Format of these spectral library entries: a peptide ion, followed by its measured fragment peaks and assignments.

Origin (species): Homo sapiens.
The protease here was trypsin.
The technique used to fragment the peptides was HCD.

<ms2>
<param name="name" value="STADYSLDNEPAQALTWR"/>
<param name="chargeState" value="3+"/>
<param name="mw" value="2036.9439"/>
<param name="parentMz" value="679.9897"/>
<masses>116.07 120.08 129.10 136.08 141.10 143.08 147.11 155.08 157.13 158.09 159.09 161.09 169.10 171.08 173.09 173.13 175.12 181.10 183.08 185.06 185.16 186.12 187.07 187.09 189.09 197.09 200.10 201.12 207.11 211.14 212.07 213.05 216.10 226.08 230.08 233.09 235.11 242.11 244.09 249.16 251.10 277.15 279.10 288.12 288.13 289.15 297.16 307.13 334.18 339.13 342.09 344.17 348.12 350.14 355.20 357.14 359.12 361.20 368.19 375.15 378.71 409.21 418.22 419.15 445.22 462.25 471.76 479.22 493.19 502.19 520.20 524.20 538.22 541.22 542.21 557.32 559.24 575.33 589.23 619.35 625.25 628.35 646.37 722.30 730.39 756.41 757.40 774.43 828.44 845.46 908.36 910.46 911.47 925.49 942.52 1023.55 1024.55 1071.55 1096.45 1123.62</masses>
<heights>15.1 5.7 4.5 44.3 24.2 18.4 4.6 4.1 3.5 2.3 9.3 17.6 26.1 27.5 3.7 9.8 29.3 3.5 3.7 4.9 5.1 6.3 4.7 5.2 22.3 3.7 7.0 7.3 19.8 5.1 4.5 5.0 3.5 13.0 12.0 3.8 32.3 14.5 8.2 5.4 11.4 3.8 3.6 5.3 4.6 3.8 32.8 3.8 9.6 4.1 7.1 10.1 5.3 4.5 4.3 10.4 6.5 28.4 9.0 13.0 14.6 3.9 3.6 2.3 6.0 60.3 23.4 4.2 4.0 7.3 6.1 3.6 7.4 4.2 4.8 3.6 8.2 62.9 6.3 16.7 4.8 4.5 97.7 4.0 6.4 5.4 18.6 57.4 4.1 31.8 5.0 4.9 11.2 5.7 100.0 4.0 9.3 2.3 8.9 3.9</heights>
<ann>"" "" "" "immonium Y" "internal PA-CO" "" "" "internal TA-H2O" "" "y1-NH3" "immonium W" "a2" "internal PA" "b2-H2O" "internal TA" "internal SL-CO" "y1" "" "" "" "" "" "internal AD" "" "b2" "" "internal AQ" "internal SL" "" "" "" "" "internal NE-CO" "internal NE-H2O" "internal DN" "internal YS-H2O" "" "b3-H2O" "internal NE" "" "internal YS" "" "internal DY" "internal TAD" "internal TW" "" "internal PAQ" "" "" "" "" "y2-NH3" "" "internal ADY" "" "b4-H2O" "internal DNE" "y2" "internal PAQA" "b4" "y6-H2O^2+" "" "" "" "y3-NH3" "y3" "y8^2+" "" "" "" "b5-H2O" "" "b5" "" "" "y4-H2O" "" "y4" "" "" "b6" "y5-H2O" "y5" "" "" "y6-H2O" "y6-NH3" "y6" "y7-NH3" "y7" "" "" "" "y8-NH3" "y8" "" "" "" "b10" ""</ann>
</ms2>
Chance of being right: 99%

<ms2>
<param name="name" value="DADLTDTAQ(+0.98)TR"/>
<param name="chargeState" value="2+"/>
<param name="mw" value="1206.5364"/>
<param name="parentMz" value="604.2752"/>
<masses>141.07 159.08 175.12 187.07 201.12 215.14 217.08 229.12 230.11 233.13 259.14 276.17 284.09 302.10 312.15 328.15 330.17 376.15 385.14 387.19 388.19 388.68 403.15 405.21 415.18 445.19 476.25 493.24 498.22 502.24 516.23 516.30 533.27 576.31 577.30 586.27 595.27 674.31 675.30 691.34 692.32 749.34 750.37 775.36 792.38 793.37 851.06 888.46 906.46 1003.47 1021.49 1102.51</masses>
<heights>3.5 34.9 6.3 43.2 16.3 3.4 1.8 4.7 6.2 1.1 1.6 18.6 6.3 92.6 2.9 1.3 4.6 1.2 1.7 6.5 3.0 1.3 1.8 6.4 5.9 1.1 12.0 1.0 3.0 7.1 4.8 1.0 1.8 1.8 36.2 1.3 1.9 3.9 1.2 4.0 52.6 1.9 1.0 8.0 6.0 100.0 1.0 1.9 24.1 3.3 21.9 1.5</heights>
<ann>"" "a2" "y1" "b2" "internal DL-CO" "internal LT" "internal TD" "internal DL" "" "" "y2-NH3" "y2" "b3-H2O" "b3" "internal DLT-H2O" "" "internal DLT" "" "" "a4" "y3-NH3" "" "" "y3" "b4" "" "y4" "" "b5-H2O" "y9-H2O^2+" "b5" "" "" "" "y5" "" "p-H2O^2+" "y6-H2O" "" "" "y6" "" "" "y7-H2O" "" "y7" "" "" "y8" "y9-H2O" "y9" ""</ann>
</ms2>
Chance of being right: 99%

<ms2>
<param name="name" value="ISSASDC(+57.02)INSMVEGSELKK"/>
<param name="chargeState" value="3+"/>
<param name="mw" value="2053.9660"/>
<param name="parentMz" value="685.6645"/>
<masses>120.08 128.11 129.10 130.09 131.08 133.04 136.08 147.11 157.06 157.13 159.08 173.13 173.14 175.07 175.12 177.10 183.11 183.15 185.13 187.14 197.13 201.12 203.07 205.10 215.14 216.10 217.08 228.10 228.13 239.10 240.10 242.15 242.19 246.11 246.13 252.13 256.09 259.09 270.15 272.09 275.21 276.07 288.15 288.20 312.16 330.17 334.14 341.18 343.12 356.07 357.07 359.03 359.20 361.14 363.10 385.18 388.29 401.21 402.20 429.09 430.09 430.16 474.27 517.34 561.25 604.37 630.28 661.39 721.29 748.39 762.21 772.42 790.43 792.35 793.35 804.41 805.41 835.33 849.41 871.48 889.50 906.44 907.44 913.45 919.43 927.94 968.47 971.46 971.95 1020.54 1035.46 1039.51 1107.58 1153.54 1154.53 1204.60 1221.62 1334.70 1901.23 1983.21</masses>
<heights>15.4 6.1 37.2 17.7 19.6 16.2 35.1 33.2 15.5 6.7 29.0 94.6 6.3 14.8 21.1 21.2 25.7 4.9 6.6 26.7 5.7 100.0 6.1 23.3 18.7 6.6 5.7 16.0 6.9 5.0 6.0 6.6 8.5 5.2 7.9 7.7 4.9 5.2 34.7 6.8 22.9 9.5 5.8 16.3 8.9 22.7 6.9 8.5 5.1 4.8 5.9 14.6 4.9 5.3 18.9 6.4 7.1 7.4 5.8 7.8 16.3 5.4 7.7 6.2 5.3 7.3 5.1 62.5 5.6 7.2 8.7 15.7 82.4 38.6 58.2 25.4 47.1 6.9 8.6 6.0 77.9 7.7 8.2 6.5 6.3 7.1 33.9 16.4 25.3 31.7 9.4 18.1 38.4 6.8 34.2 5.6 81.3 21.4 5.8 5.2</heights>
<ann>"" "" "y1-H2O" "y1-NH3" "internal SA-CO" "immonium C(cam)" "" "y1" "internal SS-H2O" "" "internal SA" "a2" "" "internal SS" "" "" "b2-H2O" "" "" "" "" "b2" "internal SD" "" "" "" "internal SE" "internal SSA-H2O" "internal IN" "" "" "" "internal LK" "internal SSA" "" "" "" "" "b3-H2O" "" "y2" "internal DC(+57.02)" "b3" "" "" "" "" "b4-H2O" "" "" "" "" "b4" "internal SASD" "internal SDC(+57.02)" "" "y3" "" "" "" "" "" "" "y4" "b6" "y5" "" "y6" "b7" "" "" "y7-H2O" "y7" "" "" "" "" "" "" "" "y8" "" "" "" "y17-NH3^2+" "y17^2+" "" "y18^2+" "y18^2+ M+1" "y9" "" "" "y10" "" "" "y11-NH3" "y11" "y12" "" ""</ann>
</ms2>
Chance of being right: 99%